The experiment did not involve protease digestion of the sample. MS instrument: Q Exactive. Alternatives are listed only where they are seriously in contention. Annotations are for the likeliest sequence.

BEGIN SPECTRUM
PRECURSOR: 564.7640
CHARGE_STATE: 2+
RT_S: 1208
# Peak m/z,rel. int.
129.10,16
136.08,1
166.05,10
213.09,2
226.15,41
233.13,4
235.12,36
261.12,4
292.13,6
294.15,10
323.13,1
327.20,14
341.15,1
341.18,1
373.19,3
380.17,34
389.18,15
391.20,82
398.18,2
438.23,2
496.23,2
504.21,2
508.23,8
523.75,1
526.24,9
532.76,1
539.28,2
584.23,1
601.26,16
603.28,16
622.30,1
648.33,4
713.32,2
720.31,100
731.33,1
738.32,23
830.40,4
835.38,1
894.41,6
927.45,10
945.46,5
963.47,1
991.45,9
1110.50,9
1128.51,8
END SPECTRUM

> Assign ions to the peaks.
136.08 imm Y; 166.05 y1; 213.09 int PD; 226.15 int PK; 233.13 int PY-CO; 235.12 b2; 261.12 int PY; 292.13 int YQ; 294.15 y2; 327.20 y3-CH4SO; 341.15 int QPD; 341.18 int DPK; 373.19 y3-H2O; 380.17 b3-H2O; 389.18 int PYQ; 391.20 y3; 398.18 b3; 438.23 int PDPK; 496.23 y8^2+; 504.21 int YQPD; 508.23 b4-H2O; 526.24 b4; 532.76 prec-CH4SO^2+; 539.28 y5-CH4SO; 601.26 int PYQPD; 603.28 y5; 720.31 b6-H2O; 731.33 y6; 738.32 b6; 830.40 y7-CH4SO; 835.38 b7; 894.41 y7; 927.45 y8-CH4SO; 945.46 b8-H2O; 963.47 b8; 991.45 y8; 1128.51 prec

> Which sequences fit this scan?
HPYQPDPKM(+15.99) (confidence 99%)

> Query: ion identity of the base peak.
m/z: 720.31 | Ion: b6-H2O | Description: the first 6 residues (HPYQPD), charge 1+ after loss of water

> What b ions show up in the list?
b2, b3, b4, b6, b7 and b8.